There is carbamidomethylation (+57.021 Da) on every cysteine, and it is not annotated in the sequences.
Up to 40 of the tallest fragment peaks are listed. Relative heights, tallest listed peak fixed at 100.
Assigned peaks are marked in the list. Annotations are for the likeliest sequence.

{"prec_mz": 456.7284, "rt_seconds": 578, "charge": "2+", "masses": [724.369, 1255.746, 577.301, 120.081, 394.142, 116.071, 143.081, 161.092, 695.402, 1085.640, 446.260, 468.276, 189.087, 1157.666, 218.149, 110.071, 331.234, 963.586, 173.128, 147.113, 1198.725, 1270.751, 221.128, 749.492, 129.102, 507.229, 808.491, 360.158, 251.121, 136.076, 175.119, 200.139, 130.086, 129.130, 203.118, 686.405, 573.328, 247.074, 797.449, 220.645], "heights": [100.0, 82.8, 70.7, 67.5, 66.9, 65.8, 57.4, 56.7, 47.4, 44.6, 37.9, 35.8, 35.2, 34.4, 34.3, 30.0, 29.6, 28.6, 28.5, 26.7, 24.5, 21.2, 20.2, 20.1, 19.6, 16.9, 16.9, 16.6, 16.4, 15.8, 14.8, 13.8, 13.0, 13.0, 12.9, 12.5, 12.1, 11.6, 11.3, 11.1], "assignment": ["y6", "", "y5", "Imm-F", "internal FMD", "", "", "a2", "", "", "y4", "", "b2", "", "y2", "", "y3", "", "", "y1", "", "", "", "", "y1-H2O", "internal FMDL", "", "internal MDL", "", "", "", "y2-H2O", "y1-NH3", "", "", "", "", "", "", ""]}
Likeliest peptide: STFMDLAK (near certain)
Backbone bonds with an ion: 6 of 7
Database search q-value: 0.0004
Residues whose order the peaks leave open: S1-T2

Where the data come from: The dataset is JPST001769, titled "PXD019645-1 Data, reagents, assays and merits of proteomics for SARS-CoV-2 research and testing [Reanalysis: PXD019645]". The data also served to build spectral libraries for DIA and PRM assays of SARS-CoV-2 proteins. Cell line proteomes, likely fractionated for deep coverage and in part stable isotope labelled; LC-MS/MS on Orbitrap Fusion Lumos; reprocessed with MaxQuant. The proteins underwent trypsin digestion. Instrument for these spectra: Orbitrap Fusion Lumos.